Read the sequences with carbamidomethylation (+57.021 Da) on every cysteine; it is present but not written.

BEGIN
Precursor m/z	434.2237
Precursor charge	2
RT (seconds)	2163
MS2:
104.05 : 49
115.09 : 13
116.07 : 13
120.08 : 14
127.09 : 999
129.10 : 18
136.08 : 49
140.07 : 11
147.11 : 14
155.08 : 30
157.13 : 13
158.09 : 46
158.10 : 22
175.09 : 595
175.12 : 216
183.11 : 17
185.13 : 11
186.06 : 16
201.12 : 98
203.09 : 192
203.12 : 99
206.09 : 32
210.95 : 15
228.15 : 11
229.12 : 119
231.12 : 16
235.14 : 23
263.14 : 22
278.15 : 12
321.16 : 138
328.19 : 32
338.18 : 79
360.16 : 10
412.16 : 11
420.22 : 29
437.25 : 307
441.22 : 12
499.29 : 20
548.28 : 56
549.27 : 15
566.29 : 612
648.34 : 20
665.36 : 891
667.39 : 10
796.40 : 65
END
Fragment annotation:
m/z 175.12: y1 +R
m/z 338.18: y2 +Y
m/z 437.25: y3 +V
m/z 566.29: y4 +E
m/z 665.36: y5 +V
m/z 796.40: y6 +M
m/z 203.09: b2 +AM
m/z 158.09: y1-NH3
m/z 321.16: y2-NH3
m/z 420.22: y3-NH3
m/z 548.28: y4-H2O
m/z 648.34: y5-NH3
m/z 175.09: a2
m/z 201.12: int(VE-CO)
m/z 203.12: int(MV-CO)
m/z 229.12: int(VE)
m/z 231.12: int(MV)
m/z 235.14: int(VY-CO)
m/z 263.14: int(VY)
m/z 328.19: int(VEV)
m/z 360.16: int(MVE)
m/z 104.05: M immonium
m/z 136.08: Y immonium
Peptide call: AMVEVYR - very high, 99%
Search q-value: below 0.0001 | Observed mass: 866.433 Da | Stretches of unproven order: none

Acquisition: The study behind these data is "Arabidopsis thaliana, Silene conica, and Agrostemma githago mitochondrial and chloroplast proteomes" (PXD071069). Experimental condition: organism: Arabidopsis thaliana; strain: Col-0; material: purified chloroplasts from rosette leaves; time: about 9 weeks after sowing; medium: potting mix, short day (10 h light); extract: PreOmics iST lysis, S-trap tryptic digest. Digest: trypsin. Data were collected with HCD fragmentation on Q Exactive HF.